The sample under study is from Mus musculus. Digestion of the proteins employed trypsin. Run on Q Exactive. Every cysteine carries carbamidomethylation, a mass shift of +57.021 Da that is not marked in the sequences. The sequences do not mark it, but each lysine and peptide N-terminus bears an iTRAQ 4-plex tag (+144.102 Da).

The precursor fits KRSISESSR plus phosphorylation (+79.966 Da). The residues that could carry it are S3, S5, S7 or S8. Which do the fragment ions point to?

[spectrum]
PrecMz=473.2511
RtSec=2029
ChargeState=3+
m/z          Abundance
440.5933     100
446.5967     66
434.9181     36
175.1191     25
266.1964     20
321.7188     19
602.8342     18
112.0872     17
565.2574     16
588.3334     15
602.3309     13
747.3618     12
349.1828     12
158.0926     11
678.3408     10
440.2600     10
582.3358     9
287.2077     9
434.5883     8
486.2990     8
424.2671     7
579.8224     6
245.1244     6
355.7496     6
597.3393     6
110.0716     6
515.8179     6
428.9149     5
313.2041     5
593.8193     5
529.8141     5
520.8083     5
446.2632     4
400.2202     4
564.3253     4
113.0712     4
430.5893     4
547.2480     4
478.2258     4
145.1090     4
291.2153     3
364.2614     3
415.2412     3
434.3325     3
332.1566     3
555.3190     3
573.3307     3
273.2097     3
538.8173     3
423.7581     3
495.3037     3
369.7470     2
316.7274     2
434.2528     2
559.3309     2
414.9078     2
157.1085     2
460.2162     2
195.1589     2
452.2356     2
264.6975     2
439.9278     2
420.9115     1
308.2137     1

The observation of y_5 at 565.2574 and y_6 at 678.3408 is consistent with S3 and inconsistent with S5. It is S3, and not S7, that fits y_3 at 349.1828, y_5 at 565.2574 and y_6 at 678.3408. y_3 at 349.1828, y_5 at 565.2574 and y_6 at 678.3408 will fit S3 but will not fit S8. The modification lies on S3, hence KRS(ph)ISESSR.

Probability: 99%
Peak identities: y_1 at 175.1191 | y_3 at 349.1828 | y_4 at 478.2258 | y_5 at 565.2574 | y_6 at 678.3408 | b_2(2+) at 287.2077 | y_1-H2O at 157.1085 | y_1-NH3 at 158.0926 | y_2-NH3 at 245.1244 | y_3-NH3 at 332.1566 | y_4-H2O at 460.2162 | y_5-H2O at 547.2480 | y_7-H3PO4 at 747.3618 | y_8-H3PO4(2+) at 452.2356 | b_3-H3PO4(2+) at 321.7188 | b_6-H3PO4(2+) at 486.2990 | b_7-H3PO4(2+) at 529.8141 | b_8-H3PO4(2+) at 573.3307 | precursor-H3PO4(3+) at 440.5933 | R-NH3 immonium at 112.0872 | cleaved tag at 145.1090